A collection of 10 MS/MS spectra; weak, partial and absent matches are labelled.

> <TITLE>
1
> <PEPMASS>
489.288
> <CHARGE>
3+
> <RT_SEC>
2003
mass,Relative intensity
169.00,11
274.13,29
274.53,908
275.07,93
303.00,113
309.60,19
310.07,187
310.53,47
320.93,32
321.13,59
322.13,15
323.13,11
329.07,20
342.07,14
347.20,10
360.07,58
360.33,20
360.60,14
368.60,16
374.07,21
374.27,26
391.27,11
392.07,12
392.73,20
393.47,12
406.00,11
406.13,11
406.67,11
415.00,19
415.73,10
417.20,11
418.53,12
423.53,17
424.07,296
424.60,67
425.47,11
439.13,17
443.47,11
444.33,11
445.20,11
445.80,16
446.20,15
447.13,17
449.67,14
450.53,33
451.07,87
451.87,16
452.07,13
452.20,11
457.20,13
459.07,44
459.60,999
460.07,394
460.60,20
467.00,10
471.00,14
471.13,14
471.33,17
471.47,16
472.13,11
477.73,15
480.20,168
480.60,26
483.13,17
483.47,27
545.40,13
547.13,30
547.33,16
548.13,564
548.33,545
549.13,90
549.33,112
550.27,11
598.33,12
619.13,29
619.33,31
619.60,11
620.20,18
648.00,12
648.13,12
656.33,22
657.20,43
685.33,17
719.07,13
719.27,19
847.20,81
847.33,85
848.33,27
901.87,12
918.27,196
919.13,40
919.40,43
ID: [+304.2071]-LN[+0.9840]DAQAPK[+304.2071]
Estimated probability: 0.95
PTMs: a TMTpro tag on the N-terminus, deamidation on N2 and a TMTpro tag on K8
Formula: C52[13C]14H110N12[15N]4O20
Precursor neutral mass: 1464.842 Da
Fragment matches: 459.60 = b6^2; 274.53 = y2^2; 548.13 = y2; 424.07 = b5^2; 918.27 = b6; 310.07 = y3^2; 451.07 = y1; 847.33 = b5; 360.07 = b4^2; 919.13 = b6 iso1; 450.53 = b6-H2O^2; 619.33 = y3; 848.33 = b5 iso1; 374.27 = y4^2

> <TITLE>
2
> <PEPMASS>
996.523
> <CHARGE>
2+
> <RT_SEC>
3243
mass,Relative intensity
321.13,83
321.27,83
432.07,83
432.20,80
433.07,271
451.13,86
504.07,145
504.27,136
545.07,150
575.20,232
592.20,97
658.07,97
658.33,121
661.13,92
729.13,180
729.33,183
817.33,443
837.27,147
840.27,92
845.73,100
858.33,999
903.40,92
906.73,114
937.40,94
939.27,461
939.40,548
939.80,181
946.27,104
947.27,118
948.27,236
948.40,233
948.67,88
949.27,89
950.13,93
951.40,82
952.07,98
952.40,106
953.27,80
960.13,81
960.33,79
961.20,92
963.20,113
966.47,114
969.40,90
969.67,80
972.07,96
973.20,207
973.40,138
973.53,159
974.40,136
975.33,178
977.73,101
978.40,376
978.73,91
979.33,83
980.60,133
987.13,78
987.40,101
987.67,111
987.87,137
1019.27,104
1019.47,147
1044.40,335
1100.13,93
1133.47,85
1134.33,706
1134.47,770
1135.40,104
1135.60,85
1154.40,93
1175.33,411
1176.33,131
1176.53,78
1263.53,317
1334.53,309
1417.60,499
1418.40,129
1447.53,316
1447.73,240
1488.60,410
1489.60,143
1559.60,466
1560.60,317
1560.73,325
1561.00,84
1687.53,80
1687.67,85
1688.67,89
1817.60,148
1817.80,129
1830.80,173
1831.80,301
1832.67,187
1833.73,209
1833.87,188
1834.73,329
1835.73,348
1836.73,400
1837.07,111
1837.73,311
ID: [+304.2071]-QAAK[+114.0317]MADEAILQER
Estimated probability: 0.90
PTMs: a TMTpro tag on the N-terminus and glutarylation on K4
Formula: C78[13C]7H143N21[15N]2O29S
Precursor neutral mass: 1991.031 Da
Fragment matches: 858.33 = y7; 1134.47 = b7; 1417.60 = y11; 1559.60 = y13; 817.33 = b4; 1175.33 = y10; 1488.60 = y12; 1044.40 = y9; 1263.53 = b8; 1447.53 = b10; 1334.53 = b9; 433.07 = b1; 948.27 = b5; 575.20 = b3; 729.33 = y6; 545.07 = y4; 1019.47 = b6; 504.07 = b2; 1489.60 = y12 iso1; 973.40 = y8; 1176.33 = y10 iso1; 1817.80 = b13; 658.33 = y5; 987.67 = precursor-H2O^2; 1135.40 = b7 iso1; 432.07 = y3

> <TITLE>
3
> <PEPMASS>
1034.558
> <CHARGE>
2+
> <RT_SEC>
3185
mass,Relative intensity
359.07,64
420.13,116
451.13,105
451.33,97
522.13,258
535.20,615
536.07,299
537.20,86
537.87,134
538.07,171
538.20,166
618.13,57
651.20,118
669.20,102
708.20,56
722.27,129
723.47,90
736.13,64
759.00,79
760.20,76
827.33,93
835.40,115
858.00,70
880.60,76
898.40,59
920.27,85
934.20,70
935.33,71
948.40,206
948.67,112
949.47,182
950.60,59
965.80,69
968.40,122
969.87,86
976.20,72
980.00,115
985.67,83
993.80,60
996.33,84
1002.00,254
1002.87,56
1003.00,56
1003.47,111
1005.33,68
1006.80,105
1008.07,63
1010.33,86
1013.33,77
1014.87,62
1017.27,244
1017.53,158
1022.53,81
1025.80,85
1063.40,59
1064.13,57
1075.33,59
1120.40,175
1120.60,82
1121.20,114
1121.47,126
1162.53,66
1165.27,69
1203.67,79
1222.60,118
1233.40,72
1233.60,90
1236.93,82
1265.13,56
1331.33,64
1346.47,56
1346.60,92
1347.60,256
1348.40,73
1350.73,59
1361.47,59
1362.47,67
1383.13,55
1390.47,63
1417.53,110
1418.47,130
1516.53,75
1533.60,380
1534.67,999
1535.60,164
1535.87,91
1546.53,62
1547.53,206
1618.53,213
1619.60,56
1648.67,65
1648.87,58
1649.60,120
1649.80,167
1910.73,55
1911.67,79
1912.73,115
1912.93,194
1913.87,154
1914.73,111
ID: [+304.2071]-DDPSQSAN[+0.9840]LLAEAK[+304.2071]
Estimated probability: 0.85
Other contenders: [+304.2071]-DDPSQ[+0.9840]SANLLAEAK[+304.2071] (confidence 0.10)
Localization is not certain.
PTMs: a TMTpro tag on the N-terminus, deamidation on N8 and a TMTpro tag on K14
Formula: C76[13C]14H148N18[15N]4O32
Precursor neutral mass: 2067.101 Da
Fragment matches (first sequence): 535.20 = b2; 1533.60 = y12; 522.13 = y2; 948.40 = y6; 1120.40 = b8; 722.27 = y4; 651.20 = y3; 420.13 = b1; 835.40 = y5; 1417.53 = b11; 451.13 = y1; 1346.60 = b10; 1233.60 = b9; 1203.67 = y9-H2O; 1516.53 = y12-NH3; 934.20 = b6; 1005.33 = b7; 1648.67 = y13; 1546.53 = b12; 1063.40 = y7

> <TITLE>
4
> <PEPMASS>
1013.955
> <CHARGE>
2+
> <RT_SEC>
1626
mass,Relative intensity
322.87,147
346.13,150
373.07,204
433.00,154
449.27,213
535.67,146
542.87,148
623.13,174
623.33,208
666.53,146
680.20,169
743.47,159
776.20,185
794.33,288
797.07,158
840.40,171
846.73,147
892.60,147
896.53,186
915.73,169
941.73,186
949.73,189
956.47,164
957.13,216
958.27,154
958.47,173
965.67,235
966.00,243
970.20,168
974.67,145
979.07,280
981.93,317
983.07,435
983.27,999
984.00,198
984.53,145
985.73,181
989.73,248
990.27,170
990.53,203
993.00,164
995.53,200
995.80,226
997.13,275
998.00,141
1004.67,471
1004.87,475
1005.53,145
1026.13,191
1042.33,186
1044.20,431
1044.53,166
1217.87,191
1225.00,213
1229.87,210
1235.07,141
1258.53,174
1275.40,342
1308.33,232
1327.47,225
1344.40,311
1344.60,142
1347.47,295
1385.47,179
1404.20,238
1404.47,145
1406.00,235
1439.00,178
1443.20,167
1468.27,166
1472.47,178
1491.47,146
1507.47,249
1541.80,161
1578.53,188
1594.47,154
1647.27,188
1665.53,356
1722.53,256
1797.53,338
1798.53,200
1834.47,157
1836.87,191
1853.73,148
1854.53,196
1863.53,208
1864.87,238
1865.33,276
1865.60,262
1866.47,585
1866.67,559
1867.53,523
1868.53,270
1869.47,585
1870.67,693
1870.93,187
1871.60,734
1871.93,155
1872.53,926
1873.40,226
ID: [+304.2071]-GSSSGGGYSSGSS[-18.0106]SYGSGGR
Estimated probability: 0.50
Other contenders: [+304.2071]-GSSSGGGYSSGSSS[-18.0106]YGSGGR (confidence 0.15); [+304.2071]-GSSSGGGYSSGS[-18.0106]SSYGSGGR (confidence 0.10); [+304.2071]-GSSSGGGYSS[-18.0106]GSSSYGSGGR (confidence 0.05)
Localization is not certain.
Precursor neutral mass: 2025.895 Da
Fragment matches (first sequence): 983.27 = y11; 1004.87 = precursor-H2O^2; 1044.20 = b9; 1665.53 = y19; 1275.40 = b12; 1344.40 = b13; 1347.47 = y15; 794.33 = b7; 957.13 = b8; 449.27 = b2; 623.33 = b4; 1578.53 = y18; 776.20 = b7-H2O; 680.20 = b5; 433.00 = y5; 1594.47 = b15; 958.27 = b8 iso1; 535.67 = y12^2; 1491.47 = y17; 1404.47 = y16

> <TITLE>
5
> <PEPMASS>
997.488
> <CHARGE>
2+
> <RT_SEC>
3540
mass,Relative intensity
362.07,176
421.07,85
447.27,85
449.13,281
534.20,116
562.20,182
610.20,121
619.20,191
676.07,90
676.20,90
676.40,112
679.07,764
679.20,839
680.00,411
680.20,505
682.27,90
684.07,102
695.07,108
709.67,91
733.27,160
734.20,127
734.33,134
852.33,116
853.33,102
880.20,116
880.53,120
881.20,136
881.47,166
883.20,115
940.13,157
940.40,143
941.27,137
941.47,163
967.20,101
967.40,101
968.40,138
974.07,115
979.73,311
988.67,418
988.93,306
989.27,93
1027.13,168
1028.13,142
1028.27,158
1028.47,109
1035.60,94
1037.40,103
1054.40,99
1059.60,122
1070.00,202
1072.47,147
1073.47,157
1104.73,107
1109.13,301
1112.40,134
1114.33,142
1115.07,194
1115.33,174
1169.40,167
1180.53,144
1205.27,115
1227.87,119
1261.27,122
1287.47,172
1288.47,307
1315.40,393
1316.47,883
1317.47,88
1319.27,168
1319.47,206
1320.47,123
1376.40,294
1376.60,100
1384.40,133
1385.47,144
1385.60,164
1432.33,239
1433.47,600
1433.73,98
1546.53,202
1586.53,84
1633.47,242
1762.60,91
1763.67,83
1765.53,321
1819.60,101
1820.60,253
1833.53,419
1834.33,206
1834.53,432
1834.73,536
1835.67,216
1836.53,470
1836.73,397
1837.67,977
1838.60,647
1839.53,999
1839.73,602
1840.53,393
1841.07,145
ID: [+304.2071]-GSLGGGFSSGGFS[-18.0106]GGSFSR
Estimated probability: 0.65
Other contenders: [+304.2071]-GSLGGGFSSGGFSGGSFS[-18.0106]R (confidence 0.10); [+304.2071]-GSLGGGFSSGGFSGGS[-18.0106]FSR (confidence 0.10)
Localization is not certain.
Precursor neutral mass: 1992.961 Da
Fragment matches (first sequence): 679.20 = y7; 988.67 = precursor-H2O^2; 1315.40 = b12; 449.13 = b2; 1432.33 = y16; 619.20 = b4; 562.20 = b3; 362.07 = b1; 1027.13 = y11; 733.27 = b6; 940.13 = y10; 1385.47 = b13 iso1; 1114.33 = y12; 1384.40 = b13; 1261.27 = y13; 610.20 = y6; 880.53 = b7; 534.20 = a3; 852.33 = a7; 883.20 = y9; 676.40 = b5; 1819.60 = b18; 967.40 = b8; 1054.40 = b9; 421.07 = a2

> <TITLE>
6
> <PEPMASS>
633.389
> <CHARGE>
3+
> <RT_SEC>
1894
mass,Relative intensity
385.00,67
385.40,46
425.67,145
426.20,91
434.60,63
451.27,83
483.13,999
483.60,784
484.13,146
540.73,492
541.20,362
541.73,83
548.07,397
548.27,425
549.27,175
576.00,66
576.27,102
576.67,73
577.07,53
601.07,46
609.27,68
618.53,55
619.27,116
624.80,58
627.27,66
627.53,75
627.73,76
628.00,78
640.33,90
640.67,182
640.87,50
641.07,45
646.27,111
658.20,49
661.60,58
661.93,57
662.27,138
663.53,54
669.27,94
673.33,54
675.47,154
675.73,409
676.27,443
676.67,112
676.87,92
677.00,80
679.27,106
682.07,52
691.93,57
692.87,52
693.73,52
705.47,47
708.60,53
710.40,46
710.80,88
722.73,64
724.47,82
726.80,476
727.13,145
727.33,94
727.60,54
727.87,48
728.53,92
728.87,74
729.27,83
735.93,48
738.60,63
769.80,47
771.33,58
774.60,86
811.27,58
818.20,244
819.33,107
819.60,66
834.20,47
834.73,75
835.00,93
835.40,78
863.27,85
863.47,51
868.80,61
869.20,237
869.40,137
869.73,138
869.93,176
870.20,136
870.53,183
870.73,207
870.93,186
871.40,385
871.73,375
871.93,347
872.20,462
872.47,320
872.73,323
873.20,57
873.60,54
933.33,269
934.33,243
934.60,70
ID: [+304.2071]-K[+304.2071]LN[+0.9840]DAQAPK[+304.2071]
Estimated probability: 0.90
PTMs: a TMTpro tag on the N-terminus, a TMTpro tag on K1, deamidation on N3 and a TMTpro tag on K9
Formula: C66[13C]21H147N15[15N]6O24
Precursor neutral mass: 1897.145 Da
Fragment matches: 483.13 = b3^2; 540.73 = b4^2; 676.27 = b7^2; 548.27 = y2; 933.33 = y6; 818.20 = y5; 549.27 = y2 iso1; 425.67 = b2^2; 619.27 = y3; 819.33 = y5 iso1; 576.27 = b5^2; 640.33 = b6^2; 451.27 = y1; 724.47 = b8^2

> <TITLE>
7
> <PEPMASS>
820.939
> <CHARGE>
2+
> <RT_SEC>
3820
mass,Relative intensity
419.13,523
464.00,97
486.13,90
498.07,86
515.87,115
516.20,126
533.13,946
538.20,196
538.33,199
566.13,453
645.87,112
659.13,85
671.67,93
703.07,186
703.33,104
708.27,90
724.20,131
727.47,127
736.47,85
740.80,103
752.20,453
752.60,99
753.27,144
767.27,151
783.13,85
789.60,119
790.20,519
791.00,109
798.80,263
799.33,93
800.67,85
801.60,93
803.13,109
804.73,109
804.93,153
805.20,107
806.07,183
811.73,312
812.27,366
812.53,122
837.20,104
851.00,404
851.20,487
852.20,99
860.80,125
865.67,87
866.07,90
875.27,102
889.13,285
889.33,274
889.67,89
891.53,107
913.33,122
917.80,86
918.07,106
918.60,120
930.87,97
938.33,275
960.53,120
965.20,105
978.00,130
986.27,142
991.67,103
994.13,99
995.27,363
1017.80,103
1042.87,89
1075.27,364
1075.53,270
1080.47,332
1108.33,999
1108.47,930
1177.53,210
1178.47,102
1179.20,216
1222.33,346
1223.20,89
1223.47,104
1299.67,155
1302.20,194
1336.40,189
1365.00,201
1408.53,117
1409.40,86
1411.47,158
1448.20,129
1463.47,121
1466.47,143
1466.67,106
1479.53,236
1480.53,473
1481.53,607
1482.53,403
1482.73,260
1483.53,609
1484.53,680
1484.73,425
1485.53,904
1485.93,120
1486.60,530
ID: [+304.2071]-NFWVSGLS[-18.0106]STTR
Estimated probability: 0.55
Other contenders: [+304.2071]-NFWVSGLSS[-18.0106]TTR (confidence 0.15); [+304.2071]-NFWVSGLSST[-18.0106]TR (confidence 0.10); [+304.2071]-NFWVSGLSSTT[-18.0106]R (confidence 0.10)
Localization is not certain.
Precursor neutral mass: 1639.863 Da
Fragment matches (first sequence): 1108.33 = b7; 533.13 = y5; 419.13 = b1; 790.20 = y8; 851.20 = b4; 752.20 = b3; 566.13 = b2; 1075.27 = y10; 995.27 = b6; 1222.33 = y11; 811.73 = precursor-H2O^2; 889.13 = y9; 938.33 = b5; 1177.53 = b8; 538.20 = a2 or y10^2; 703.07 = y7; 1466.47 = b11; 724.20 = a3; 1178.47 = b8 iso1; 852.20 = b4 iso1; 464.00 = y4; 1223.20 = y11 iso1

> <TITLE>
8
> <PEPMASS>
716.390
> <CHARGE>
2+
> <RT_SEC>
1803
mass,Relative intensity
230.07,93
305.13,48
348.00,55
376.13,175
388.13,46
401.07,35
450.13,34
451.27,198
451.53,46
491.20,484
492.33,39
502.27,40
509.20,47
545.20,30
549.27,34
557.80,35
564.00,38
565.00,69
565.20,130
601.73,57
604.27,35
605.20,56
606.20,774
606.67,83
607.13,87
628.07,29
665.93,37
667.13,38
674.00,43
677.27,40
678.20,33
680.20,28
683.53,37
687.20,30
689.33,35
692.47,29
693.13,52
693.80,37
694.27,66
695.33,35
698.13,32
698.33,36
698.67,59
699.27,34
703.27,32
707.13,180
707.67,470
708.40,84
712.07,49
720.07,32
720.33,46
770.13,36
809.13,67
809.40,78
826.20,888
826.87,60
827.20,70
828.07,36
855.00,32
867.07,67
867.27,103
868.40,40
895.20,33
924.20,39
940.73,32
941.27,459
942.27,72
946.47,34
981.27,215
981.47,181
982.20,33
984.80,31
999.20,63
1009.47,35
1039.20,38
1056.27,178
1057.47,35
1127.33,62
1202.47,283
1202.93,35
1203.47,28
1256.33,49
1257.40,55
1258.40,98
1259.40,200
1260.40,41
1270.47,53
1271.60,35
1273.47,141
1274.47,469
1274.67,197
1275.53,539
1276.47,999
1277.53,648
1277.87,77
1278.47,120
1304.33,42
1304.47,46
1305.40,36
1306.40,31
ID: [+304.2071]-ADN[+0.9840]NFNK[+304.2071]
Estimated probability: 0.90
Other contenders: [+304.2071]-ADNN[+0.9840]FNK[+304.2071] (confidence 0.10)
Localization is not certain.
PTMs: a TMTpro tag on the N-terminus, deamidation on N3 and a TMTpro tag on K7
Formula: C50[13C]14H100N12[15N]4O20
Precursor neutral mass: 1430.765 Da
Fragment matches (first sequence): 826.20 = y4; 606.20 = b3; 491.20 = b2; 707.67 = precursor-H2O^2; 941.27 = y5; 981.27 = b6; 451.27 = y1; 1056.27 = y6; 376.13 = b1; 565.20 = y2; 867.27 = b5; 809.40 = y4-NH3; 942.27 = y5 iso1; 694.27 = y3-H2O; 720.33 = b4; 868.40 = b5 iso1; 492.33 = b2 iso1; 703.27 = b4-NH3

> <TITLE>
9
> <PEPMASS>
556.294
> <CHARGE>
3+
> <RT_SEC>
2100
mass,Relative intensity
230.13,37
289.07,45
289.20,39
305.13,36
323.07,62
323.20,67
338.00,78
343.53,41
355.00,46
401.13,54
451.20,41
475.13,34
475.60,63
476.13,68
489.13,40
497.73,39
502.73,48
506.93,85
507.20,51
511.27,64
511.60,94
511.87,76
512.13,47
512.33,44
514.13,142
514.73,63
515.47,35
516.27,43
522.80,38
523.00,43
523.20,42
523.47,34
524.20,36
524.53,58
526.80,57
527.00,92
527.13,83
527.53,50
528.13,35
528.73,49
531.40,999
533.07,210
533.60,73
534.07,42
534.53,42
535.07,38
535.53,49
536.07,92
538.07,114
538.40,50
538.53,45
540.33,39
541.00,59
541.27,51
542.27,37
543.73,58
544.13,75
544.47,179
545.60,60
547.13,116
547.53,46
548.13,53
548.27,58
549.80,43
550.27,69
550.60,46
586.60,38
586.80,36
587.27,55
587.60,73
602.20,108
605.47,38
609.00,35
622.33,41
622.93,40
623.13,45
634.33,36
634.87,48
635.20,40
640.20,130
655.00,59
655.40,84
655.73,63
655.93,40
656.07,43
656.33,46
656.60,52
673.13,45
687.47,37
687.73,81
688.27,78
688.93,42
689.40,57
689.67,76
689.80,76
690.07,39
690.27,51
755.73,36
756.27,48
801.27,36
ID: [+304.2071]-FSTPEQAAK[+114.0317]NR
Estimated probability: 0.90
PTMs: a TMTpro tag on the N-terminus and glutarylation on K9
Formula: C66[13C]7H116N18[15N]2O24
Precursor neutral mass: 1665.860 Da
Fragment matches: 531.40 = y3; 533.07 = b7^2; 514.13 = y8^2 or y3-NH3; 640.20 = b3; 602.20 = y4; 289.07 = y2

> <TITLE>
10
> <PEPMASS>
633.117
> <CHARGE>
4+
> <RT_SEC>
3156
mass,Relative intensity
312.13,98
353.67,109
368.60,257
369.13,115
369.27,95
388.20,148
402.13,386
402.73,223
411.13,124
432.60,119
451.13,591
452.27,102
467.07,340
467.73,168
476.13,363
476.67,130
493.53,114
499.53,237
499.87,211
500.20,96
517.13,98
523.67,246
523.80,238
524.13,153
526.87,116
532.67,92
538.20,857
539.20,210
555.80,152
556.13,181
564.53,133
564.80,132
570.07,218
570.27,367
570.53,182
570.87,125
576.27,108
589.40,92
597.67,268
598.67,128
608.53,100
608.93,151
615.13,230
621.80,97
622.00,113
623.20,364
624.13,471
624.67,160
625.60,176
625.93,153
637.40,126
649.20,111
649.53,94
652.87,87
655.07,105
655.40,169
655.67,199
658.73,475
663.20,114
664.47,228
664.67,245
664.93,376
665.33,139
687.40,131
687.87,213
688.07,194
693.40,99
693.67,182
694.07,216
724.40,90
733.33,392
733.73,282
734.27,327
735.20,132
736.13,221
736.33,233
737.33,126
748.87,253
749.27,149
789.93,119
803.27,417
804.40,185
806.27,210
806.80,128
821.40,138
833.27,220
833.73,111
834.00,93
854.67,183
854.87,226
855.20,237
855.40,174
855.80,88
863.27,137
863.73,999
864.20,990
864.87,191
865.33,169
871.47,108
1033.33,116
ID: unknown
Precursor neutral mass: 2528.439 Da

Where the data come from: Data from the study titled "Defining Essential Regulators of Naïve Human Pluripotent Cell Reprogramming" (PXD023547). The sample derives from Homo sapiens. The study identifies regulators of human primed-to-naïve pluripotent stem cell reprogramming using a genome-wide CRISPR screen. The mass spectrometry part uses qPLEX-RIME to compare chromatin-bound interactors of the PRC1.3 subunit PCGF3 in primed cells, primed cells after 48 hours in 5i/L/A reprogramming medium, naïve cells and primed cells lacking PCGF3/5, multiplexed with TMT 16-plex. Sample conditions: material: pluripotent stem cell chromatin; extract: anti-PCGF3+5 chromatin immunoprecipitation (RIME). Digestion of the proteins employed trypsin. MS instrument: Orbitrap Fusion Lumos | fragmentation: CID. The fragment scans are low resolution (about ±0.5 m/z).